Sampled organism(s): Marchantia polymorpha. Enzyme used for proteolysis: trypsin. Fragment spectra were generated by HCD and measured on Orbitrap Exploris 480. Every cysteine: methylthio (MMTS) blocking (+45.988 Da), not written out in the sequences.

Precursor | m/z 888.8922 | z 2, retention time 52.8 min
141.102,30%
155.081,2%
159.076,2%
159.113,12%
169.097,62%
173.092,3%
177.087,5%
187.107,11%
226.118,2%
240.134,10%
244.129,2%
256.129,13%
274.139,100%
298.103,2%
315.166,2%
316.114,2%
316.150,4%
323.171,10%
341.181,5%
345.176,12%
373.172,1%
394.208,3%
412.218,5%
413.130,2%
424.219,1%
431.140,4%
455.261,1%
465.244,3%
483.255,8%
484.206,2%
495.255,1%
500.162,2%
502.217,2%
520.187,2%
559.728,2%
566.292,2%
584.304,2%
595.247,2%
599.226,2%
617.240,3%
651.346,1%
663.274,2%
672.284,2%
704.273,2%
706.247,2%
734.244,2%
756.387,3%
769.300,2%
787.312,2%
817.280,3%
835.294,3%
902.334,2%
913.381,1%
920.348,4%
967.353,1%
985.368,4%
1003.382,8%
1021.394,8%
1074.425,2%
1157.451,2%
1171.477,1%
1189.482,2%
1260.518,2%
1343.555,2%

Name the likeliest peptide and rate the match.
1) SVEGEDSTDTPAATAAPAS, 99%

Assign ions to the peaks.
[(177.087, "y2"), (274.139, "y3"), (345.176, "y4"), (756.387, "y9"), (187.107, "b2"), (316.150, "b3"), (373.172, "b4"), (502.217, "b5"), (617.240, "b6"), (704.273, "b7"), (920.348, "b9"), (1021.394, "b10"), (1189.482, "b12"), (1260.518, "b13"), (159.076, "y2-H2O"), (256.129, "y3-H2O"), (169.097, "b2-H2O"), (484.206, "b5-H2O"), (599.226, "b6-H2O"), (787.312, "b8-H2O"), (902.334, "b9-H2O"), (1003.382, "b10-H2O"), (1171.477, "b12-H2O"), (1343.555, "b14-H2O"), (159.113, "a2"), (155.081, "internal AT-H2O"), (173.092, "internal AT"), (226.118, "internal AAT-H2O"), (240.134, "internal PAA"), (244.129, "internal AAT"), (298.103, "internal EGE-H2O"), (315.166, "internal AATA"), (316.114, "internal EGE"), (341.181, "internal TPAA"), (412.218, "internal PAATA"), (431.140, "internal EGED"), (483.255, "internal PAATAA")]

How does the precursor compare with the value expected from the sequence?
The error is +0.1 ppm, given a calculated m/z of 888.8921.

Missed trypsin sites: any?
No, none.

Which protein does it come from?
ADP,ATP carrier protein (AXG93_3491s1200, A0A176VMV4), residues 698 to 716.

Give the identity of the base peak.
m/z 274.139 corresponds to y3, i.e. the last 3 residues (PAS), charge 1+.